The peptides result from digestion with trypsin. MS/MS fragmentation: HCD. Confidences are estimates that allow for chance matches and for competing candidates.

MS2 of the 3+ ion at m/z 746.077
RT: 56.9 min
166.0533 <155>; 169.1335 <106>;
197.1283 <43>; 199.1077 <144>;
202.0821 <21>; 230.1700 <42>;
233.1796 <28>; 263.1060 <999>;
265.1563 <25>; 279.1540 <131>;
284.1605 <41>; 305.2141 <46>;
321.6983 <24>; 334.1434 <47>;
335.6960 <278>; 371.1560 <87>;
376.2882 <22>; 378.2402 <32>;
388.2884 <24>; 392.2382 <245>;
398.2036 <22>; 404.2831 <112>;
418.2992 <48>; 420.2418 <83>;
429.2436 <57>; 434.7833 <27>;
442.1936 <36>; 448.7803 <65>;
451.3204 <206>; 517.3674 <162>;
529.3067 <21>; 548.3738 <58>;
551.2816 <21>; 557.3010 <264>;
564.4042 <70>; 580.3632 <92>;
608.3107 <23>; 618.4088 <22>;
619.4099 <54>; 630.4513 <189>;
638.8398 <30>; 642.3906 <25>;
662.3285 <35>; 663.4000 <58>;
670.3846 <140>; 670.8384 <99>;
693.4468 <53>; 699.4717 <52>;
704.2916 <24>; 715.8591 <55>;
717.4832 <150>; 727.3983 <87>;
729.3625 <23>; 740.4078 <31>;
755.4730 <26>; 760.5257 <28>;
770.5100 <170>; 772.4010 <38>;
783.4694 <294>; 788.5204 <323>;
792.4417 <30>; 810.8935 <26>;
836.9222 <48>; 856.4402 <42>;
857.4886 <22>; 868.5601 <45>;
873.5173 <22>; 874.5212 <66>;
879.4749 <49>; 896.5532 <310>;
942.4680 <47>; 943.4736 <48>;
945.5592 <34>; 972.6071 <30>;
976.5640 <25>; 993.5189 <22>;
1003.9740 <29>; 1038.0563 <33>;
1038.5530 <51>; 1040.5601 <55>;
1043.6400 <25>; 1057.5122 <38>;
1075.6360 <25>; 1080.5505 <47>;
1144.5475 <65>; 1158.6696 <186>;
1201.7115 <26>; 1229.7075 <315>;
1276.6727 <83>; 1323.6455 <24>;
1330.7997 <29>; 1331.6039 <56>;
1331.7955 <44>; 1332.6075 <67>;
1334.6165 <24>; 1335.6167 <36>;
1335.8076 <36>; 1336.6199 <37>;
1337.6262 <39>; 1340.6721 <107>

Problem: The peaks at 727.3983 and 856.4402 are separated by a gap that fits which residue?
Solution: The peaks are 129.0419 apart, matching glutamate (E) with residue mass 129.0426.

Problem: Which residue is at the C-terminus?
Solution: Lysine, K.

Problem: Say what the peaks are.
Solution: 451.3204 y1 +K(tmtpro), 580.3632 y2 +E, 727.3983 y3 +M(ox), 856.4402 y4 +E, 943.4736 y5 +S, 1057.5122 y6 +N, 1144.5475 y7 +S, 1340.6721 y9 +PV, 670.8384 y9^2, 420.2418 b1 +(tmtpro)-D, 557.3010 b2 +H, 279.1540 b2^2, 670.3846 b3 +L, 335.6960 b3^2, 783.4694 b4 +L, 392.2382 b4^2, 896.5532 b5 +I, 448.7803 b5^2, 663.4000 y3-CH4SO, 792.4417 y4-CH4SO, 879.4749 y5-CH4SO, 993.5189 y6-CH4SO, 1080.5505 y7-CH4SO, 1276.6727 y9-CH4SO, 1323.6455 y9-NH3, 638.8398 y9-CH4SO^2, 662.3285 y9-NH3^2, 529.3067 a2, 642.3906 a3, 755.4730 a4, 868.5601 a5, 740.4078 parent-NH3^3, 284.1605 internal-PVS, 398.2036 internal-PVSN, 305.2141 tag ion

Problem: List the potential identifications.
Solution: (tmtpro)-DHLLIPVSNSEM(ox)EK(tmtpro)
Match confidence: 99%